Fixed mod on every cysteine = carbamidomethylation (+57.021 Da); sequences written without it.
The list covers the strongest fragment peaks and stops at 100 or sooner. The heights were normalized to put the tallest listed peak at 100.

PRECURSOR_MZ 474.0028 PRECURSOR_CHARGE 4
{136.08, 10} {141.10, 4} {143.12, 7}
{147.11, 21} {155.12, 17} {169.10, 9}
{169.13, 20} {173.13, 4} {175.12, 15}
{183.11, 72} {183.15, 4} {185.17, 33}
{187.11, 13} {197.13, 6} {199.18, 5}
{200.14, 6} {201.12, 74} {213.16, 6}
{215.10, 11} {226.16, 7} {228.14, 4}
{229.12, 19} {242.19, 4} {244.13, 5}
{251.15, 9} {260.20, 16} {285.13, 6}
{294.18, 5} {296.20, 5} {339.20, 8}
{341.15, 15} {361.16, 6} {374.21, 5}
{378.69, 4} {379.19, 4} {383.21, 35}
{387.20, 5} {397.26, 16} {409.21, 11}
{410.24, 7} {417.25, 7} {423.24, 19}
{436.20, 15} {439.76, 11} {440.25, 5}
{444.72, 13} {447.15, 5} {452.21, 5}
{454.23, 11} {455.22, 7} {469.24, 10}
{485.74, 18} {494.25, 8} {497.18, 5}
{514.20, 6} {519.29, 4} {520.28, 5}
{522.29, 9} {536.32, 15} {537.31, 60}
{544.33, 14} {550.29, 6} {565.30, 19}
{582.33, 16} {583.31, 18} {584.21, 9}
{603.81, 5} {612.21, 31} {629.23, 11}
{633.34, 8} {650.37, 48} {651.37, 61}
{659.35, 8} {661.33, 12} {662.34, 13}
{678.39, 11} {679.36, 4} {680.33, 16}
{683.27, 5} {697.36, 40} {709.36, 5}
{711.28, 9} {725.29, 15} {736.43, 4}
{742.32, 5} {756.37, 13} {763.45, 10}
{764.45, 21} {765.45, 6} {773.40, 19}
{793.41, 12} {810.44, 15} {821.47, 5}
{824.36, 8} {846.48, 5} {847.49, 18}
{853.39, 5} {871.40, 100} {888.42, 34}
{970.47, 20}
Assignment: not identified
Neutral mass: 1891.982 Da

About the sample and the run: Organism of origin: Homo sapiens. Recorded for this sample: strain: HEK293T; material: cells; genotype: overexpression of Flag-tagged human RIPK1; treatment: anti-Flag pull-down of Flag-RIPK1; extract: anti-Flag immunoprecipitate, in-gel tryptic digest. Digestion protease: trypsin. Mass spectrometer: Orbitrap Fusion. Fragmentation method: HCD.